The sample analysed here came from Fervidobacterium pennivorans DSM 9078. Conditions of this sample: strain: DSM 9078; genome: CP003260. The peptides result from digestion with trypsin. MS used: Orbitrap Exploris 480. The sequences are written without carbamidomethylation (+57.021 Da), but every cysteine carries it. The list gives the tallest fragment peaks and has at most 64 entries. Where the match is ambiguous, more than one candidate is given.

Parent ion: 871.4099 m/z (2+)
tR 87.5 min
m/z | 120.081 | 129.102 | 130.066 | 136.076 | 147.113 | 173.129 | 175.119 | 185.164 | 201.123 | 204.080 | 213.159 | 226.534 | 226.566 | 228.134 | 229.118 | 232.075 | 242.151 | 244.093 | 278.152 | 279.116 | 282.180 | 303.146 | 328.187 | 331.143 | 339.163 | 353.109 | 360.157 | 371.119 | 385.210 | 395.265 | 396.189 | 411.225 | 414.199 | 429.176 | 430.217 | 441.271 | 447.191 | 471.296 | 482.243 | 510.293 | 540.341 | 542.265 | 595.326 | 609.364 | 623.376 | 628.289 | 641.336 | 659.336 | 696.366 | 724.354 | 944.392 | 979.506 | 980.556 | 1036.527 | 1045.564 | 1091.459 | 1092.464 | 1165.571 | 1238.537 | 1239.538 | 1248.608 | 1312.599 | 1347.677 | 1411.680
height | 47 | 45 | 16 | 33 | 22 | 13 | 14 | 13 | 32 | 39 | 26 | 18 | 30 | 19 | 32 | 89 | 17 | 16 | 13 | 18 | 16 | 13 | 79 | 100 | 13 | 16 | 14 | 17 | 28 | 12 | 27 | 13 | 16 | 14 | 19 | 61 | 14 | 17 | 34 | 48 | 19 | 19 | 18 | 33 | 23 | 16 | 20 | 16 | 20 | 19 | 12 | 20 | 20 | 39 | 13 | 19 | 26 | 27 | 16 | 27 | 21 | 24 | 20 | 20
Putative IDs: {"CAVVM[Oxidation]EGPWTIGFMK": "99%"}
Elemental formula: C78H120N18O21S3; Monoisotopic mass: 1740.8038 Da; Explained intensity: 36%; Protein's organism: Fervidobacterium pennivorans; Measured neutral mass: 1740.805 Da; Residues the ladder does not order: C1-A2, P8-T10, G12-F13
Peak identities: 120.08 = imm(F) | 129.10 = y1-H2O | 147.11 = y1 | 204.08 = a2 | 232.08 = b2 | 278.15 = y2 | 303.15 = a3 | 331.14 = b3 | 482.24 = y4 | 595.33 = y5 | 979.51 = y8 | 1036.53 = y9 | 1165.57 = y10 | 1248.61 = y11-CH4SO | 1312.60 = y11 | 1347.68 = y12-CH4SO | 1411.68 = y12